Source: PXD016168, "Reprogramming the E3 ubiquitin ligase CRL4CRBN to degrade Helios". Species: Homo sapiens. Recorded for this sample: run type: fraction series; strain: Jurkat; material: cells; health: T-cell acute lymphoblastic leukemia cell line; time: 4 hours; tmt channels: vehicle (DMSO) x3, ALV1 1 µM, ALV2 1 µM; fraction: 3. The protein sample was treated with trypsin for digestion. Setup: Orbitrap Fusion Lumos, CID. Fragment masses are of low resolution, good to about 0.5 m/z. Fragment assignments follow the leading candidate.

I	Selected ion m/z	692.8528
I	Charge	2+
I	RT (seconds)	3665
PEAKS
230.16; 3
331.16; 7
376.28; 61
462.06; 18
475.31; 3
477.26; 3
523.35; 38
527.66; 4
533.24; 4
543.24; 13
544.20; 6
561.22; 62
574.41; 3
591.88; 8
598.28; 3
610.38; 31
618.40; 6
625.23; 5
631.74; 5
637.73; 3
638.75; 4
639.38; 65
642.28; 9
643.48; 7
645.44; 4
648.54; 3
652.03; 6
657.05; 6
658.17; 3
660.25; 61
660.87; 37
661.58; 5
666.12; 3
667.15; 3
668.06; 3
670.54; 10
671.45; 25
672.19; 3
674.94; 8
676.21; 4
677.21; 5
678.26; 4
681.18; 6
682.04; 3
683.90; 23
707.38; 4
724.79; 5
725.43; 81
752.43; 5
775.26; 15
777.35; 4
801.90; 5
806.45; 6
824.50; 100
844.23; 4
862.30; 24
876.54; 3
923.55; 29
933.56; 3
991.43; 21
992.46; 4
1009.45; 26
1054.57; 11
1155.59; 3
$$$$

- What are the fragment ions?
  y5	824.50
y4	725.43
b5	561.22
y1	376.28
b6	660.25
y2	523.35
y3	610.38
y6	923.55
b9	1009.45
b8	862.30
precursor-H2O 2+	683.90
b9-H2O	991.43
b4	462.06
b7	775.26
b5-H2O	543.24
y7	1054.57
b6-H2O	642.28
y8 2+	591.88
b3	331.16
y5-H2O	806.45
a5	533.24
y4-H2O	707.38

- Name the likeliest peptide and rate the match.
  DSQMVVDSFK[+229.1629]
Conf.: very strong

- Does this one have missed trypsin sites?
  Missed cleavages: none.

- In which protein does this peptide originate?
  Formin-binding protein 1-like (FNBP1L, Q5T0N5), residues 263 to 272.

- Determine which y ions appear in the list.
  y1, y2, y3, y4, y5, y6, y7 and y8.

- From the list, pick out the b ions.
  b3, b4, b5, b6, b7, b8 and b9.